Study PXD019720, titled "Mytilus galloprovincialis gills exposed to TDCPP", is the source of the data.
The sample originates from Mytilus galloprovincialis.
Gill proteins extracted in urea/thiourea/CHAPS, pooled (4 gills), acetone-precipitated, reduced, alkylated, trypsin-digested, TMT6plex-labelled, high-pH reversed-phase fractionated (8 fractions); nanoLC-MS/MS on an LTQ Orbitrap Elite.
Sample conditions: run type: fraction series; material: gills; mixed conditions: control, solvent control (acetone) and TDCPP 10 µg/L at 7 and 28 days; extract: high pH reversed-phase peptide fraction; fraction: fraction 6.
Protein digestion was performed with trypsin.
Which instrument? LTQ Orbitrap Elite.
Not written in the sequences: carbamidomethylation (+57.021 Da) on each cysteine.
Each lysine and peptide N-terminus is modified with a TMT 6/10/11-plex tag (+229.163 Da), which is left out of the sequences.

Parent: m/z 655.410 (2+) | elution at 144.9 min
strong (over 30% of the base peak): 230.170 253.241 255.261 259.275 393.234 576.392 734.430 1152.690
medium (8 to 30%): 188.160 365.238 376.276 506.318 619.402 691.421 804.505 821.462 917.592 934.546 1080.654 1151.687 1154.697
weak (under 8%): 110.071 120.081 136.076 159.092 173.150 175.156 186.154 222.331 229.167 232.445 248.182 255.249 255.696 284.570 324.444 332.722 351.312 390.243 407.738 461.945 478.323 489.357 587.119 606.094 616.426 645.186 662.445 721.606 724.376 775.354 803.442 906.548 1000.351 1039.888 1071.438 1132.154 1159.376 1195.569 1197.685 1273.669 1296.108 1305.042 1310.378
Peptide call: YILDSLK (confidence 99%)
Mods: only the fixed ones
Elemental formula: C56[13C]8H106N10[15N]2O16
Calculated monoisotopic mass: 1308.8059 Da
Share of listed intensity explained: 43%
Bond coverage: 6 of 6
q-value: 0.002
Neutral mass: 1308.805 Da
Explained peaks: 230.17 is cleaved tag; 393.23 is b1; 734.43 is b4; 576.39 is y3; 506.32 is b2; 804.51 is y5; 917.59 is y6; 376.28 is y1; 365.24 is a1; 691.42 is y4; 821.46 is b5; 934.55 is b6; 619.40 is b3; 489.36 is y2; 478.32 is a2; 906.55 is a6; 136.08 is imm. Y